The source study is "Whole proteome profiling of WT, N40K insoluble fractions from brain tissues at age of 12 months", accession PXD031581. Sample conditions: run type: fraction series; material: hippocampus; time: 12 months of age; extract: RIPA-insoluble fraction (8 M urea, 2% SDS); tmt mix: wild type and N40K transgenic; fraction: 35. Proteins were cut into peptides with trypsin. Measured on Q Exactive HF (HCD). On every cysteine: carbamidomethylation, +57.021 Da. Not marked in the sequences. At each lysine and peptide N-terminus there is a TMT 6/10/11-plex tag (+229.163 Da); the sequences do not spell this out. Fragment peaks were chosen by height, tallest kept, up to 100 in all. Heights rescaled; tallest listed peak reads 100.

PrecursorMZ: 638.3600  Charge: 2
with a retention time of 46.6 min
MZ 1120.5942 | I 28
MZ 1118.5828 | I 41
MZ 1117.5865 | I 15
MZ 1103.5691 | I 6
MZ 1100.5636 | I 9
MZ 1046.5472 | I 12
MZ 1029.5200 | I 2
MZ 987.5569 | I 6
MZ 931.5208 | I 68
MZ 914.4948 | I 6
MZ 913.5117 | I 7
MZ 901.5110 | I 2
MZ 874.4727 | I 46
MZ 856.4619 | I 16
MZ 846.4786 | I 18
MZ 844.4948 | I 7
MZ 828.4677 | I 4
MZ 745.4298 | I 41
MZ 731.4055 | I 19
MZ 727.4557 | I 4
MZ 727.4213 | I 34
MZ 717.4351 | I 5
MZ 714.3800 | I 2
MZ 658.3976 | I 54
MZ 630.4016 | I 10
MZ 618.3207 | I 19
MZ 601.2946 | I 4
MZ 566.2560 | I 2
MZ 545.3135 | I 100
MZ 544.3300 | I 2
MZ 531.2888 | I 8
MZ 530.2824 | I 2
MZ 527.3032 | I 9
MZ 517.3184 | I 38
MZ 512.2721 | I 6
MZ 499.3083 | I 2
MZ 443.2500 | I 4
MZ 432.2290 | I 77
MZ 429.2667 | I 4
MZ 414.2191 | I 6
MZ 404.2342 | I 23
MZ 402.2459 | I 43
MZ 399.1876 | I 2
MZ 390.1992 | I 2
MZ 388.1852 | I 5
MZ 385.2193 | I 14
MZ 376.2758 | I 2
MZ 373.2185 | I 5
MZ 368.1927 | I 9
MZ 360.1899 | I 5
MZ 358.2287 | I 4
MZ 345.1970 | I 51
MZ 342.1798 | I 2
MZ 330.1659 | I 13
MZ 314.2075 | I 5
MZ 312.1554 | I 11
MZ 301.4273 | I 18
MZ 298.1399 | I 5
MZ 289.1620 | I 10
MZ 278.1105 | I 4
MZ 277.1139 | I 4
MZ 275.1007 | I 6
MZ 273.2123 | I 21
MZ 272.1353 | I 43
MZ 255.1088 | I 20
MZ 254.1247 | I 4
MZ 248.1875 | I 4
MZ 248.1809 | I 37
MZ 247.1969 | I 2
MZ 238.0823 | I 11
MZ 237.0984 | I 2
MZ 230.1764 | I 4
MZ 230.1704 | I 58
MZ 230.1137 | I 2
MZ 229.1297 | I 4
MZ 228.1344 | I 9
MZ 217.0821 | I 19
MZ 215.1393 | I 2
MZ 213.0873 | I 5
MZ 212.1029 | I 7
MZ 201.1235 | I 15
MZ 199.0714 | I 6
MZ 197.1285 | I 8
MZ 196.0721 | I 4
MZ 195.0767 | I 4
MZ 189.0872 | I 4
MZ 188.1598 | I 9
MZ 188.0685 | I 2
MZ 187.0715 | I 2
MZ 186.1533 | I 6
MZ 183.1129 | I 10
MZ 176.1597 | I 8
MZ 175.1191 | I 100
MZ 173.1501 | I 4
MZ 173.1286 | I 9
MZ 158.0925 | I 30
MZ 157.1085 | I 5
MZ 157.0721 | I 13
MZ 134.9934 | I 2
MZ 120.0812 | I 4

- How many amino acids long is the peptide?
  Length: 9 residues.

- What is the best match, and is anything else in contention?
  {"DSIISEINR": "99%"}

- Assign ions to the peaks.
  157.11: y1-18, 158.09: y1-17, 173.13: int SI-28, 175.12: y1, 183.11: int SI-18, 189.09: int SE-28, 199.07: int SE-18, 201.12: int SI, 217.08: int SE, 228.13: int IN, 230.17: intact tag, 272.14: y2-17, 289.16: y2, 312.16: int ISE-18, 314.21: int SII, 330.17: int ISE, 345.20: b1, 385.22: y3-17, 402.25: y3, 404.23: a2, 414.22: b2-18, 432.23: b2, 443.25: int IISE, 517.32: a3, 527.30: b3-18, 531.29: y4, 545.31: b3, 601.29: y5-17, 618.32: y5, 630.40: a4, 658.40: b4, 714.38: y6-17, 717.44: a5, 727.42: b5-18, 731.41: y6, 745.43: b5, 844.49: y7, 846.48: a6, 856.46: b6-18, 874.47: b6, 913.51: y8-18, 914.49: y8-17, 931.52: y8, 987.56: b7